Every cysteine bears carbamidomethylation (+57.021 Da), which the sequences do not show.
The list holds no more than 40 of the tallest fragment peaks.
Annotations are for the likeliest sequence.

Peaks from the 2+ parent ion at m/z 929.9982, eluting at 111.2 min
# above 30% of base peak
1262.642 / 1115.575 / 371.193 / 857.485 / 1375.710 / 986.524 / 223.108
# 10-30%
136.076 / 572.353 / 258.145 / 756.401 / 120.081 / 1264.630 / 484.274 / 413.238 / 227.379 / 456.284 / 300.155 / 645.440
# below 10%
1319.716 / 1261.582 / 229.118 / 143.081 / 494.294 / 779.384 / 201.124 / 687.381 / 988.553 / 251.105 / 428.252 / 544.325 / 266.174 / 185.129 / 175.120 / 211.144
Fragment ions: 120.081 is immonium F, 143.081 is b2, 175.120 is y1, 185.129 is int AL, 201.124 is int LD-CO, 229.118 is int LD, 300.155 is int ALD, 371.193 is b4, 413.238 is int ALDL, 456.284 is a5, 484.274 is b5, 572.353 is y5, 687.381 is y6, 857.485 is y8, 986.524 is y9, 1115.575 is y10, 1262.642 is y11, 1375.710 is y12
Top candidate: AALDLLFEEGLDNVIAR [99%]
Precursor error: -1.0 ppm
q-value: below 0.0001
Protein: alanine--glyoxylate transaminase (LOC101055519, G8Z261)
Species: Solanum lycopersicum

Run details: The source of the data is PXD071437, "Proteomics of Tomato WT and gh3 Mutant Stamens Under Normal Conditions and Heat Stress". The sample material stems from Solanum lycopersicum. Conditions of this sample: strain: Micro-Tom; material: stamens from 10 mm floral buds. Digestion of the proteins employed trypsin. The instrument used was Q Exactive.